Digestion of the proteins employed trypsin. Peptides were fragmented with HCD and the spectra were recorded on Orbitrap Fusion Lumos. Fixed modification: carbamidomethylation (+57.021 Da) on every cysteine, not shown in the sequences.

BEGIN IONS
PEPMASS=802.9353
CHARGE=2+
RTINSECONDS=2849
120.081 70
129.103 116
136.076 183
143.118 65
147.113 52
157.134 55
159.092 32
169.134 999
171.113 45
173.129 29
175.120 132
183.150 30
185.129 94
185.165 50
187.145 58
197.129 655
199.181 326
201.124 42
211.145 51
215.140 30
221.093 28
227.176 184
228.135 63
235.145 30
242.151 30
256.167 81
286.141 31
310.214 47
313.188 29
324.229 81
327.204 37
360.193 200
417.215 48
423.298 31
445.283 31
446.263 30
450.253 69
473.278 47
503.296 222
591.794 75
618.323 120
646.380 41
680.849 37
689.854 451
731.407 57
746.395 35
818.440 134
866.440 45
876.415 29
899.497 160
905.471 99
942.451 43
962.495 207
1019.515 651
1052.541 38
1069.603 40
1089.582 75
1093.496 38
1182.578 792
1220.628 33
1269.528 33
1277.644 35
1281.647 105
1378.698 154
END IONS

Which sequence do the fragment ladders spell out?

Precursor: m/z 802.9353; charge: 2+; neutral mass: 1603.856 Da.

y series, C-terminal end first, starting from the mass of water plus a proton (19.018):
y1 175.120: +156.102 = R
y 503.296: +328.176 = unidentified residues
y 618.323: +115.027 = D
y 731.407: +113.084 = L/I
y 818.440: +87.033 = S
y 905.471: +87.031 = S
y 962.495: +57.024 = G
y 1019.515: +57.020 = G
y 1182.578: +163.063 = Y
y 1281.647: +99.069 = V
y 1378.698: +97.051 = P
The gap from the last y ion to the whole peptide (MH+) is 226.17, which corresponds to tentatively L/I + L/I

We read the b series from the N-terminus, starting from a proton (1.007):
b2 227.176: +226.169 = tentatively L/I + L/I
b3 324.229: +97.053 = P
b4 423.298: +99.069 = V

These singly charged ions give only part of the sequence: (226.169 Da)PVYGGSSLD(328.176 Da)R. Each L may be isoleucine.

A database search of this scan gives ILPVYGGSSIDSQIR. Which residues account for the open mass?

Gap 226.169 -> IL (226.168)
Gap 328.176 -> SQI (328.175)
Whole peptide: calculated 1603.857 Da, measured 1603.856.

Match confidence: confident, 99%
Marked peaks: internal PV-CO 169.134, y11 1182.578, internal PV 197.129, y10 1019.515, y13++ 689.854, a2 199.181, y4 503.296, y9 962.495, internal PVY 360.193, b2 227.176, immonium Y 136.076, y13 1378.698, y7 818.440, y1 175.120, y5 618.323, y12 1281.647, y8 905.471, b3 324.229, y11++ 591.794, y6 731.407, internal LP 211.145, internal PVYG 417.215, internal LPVY 473.278, internal LPV 310.214, internal SI 201.124, y13-H2O++ 680.849, y14++ 746.395, b4 423.298, internal LP-CO 183.150, internal QI 242.151, internal SI-CO 173.129, internal YG 221.093
Likely interfering peptide: IAAAGMGADTVSIGEIK/2 at m/z 802.42, with y1 147.113, b2 185.129, b3 256.167, b4 327.204, y4 446.263, y6 646.380, y11 1089.582, y12 1220.628, y13 1277.644